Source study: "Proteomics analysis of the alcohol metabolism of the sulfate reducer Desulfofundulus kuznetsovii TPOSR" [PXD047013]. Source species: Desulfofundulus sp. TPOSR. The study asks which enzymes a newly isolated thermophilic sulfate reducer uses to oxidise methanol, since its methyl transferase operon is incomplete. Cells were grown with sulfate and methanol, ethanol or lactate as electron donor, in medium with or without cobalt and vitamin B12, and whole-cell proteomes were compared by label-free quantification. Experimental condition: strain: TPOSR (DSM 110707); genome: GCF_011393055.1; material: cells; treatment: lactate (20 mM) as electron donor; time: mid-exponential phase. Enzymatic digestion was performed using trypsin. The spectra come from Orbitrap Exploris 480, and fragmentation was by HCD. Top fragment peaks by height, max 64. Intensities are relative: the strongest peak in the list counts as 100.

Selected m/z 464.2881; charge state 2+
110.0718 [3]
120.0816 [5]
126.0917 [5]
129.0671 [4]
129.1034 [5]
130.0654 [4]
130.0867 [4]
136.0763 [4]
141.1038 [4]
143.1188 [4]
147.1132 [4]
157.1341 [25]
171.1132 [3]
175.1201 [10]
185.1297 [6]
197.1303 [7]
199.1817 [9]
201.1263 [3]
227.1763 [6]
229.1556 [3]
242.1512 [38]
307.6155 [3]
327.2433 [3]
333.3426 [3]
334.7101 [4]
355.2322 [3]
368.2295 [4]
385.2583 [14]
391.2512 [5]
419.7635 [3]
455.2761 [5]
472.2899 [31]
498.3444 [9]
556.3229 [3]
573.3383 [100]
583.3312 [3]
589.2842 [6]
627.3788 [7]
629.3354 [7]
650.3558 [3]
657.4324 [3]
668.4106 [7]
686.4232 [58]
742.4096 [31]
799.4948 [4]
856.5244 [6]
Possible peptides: {"AGLLTSPLR": "99%"}
Modifications: none
Molecular formula: C41H74N12O12
Precursor mass error: +7.2 ppm
Explained intensity: 65%
Measured neutral mass: 926.562 Da
Fragment matches:
175.1201: y(1)
385.2583: y(3)
472.2899: y(4)
573.3383: y(5)
686.4232: y(6)
856.5244: y(8)
129.0671: b(2)
242.1512: b(3)
355.2322: b(4)
368.2295: y(3)-NH3
668.4106: y(6)-H2O
334.7101: y(6)-H2O(2+)
391.2512: y(7)-H2O(2+)
419.7635: y(8)-H2O(2+)
327.2433: a(4)
143.1188: int(GL-CO)
171.1132: int(GL)
199.1817: int(LL-CO)
227.1763: int(LL)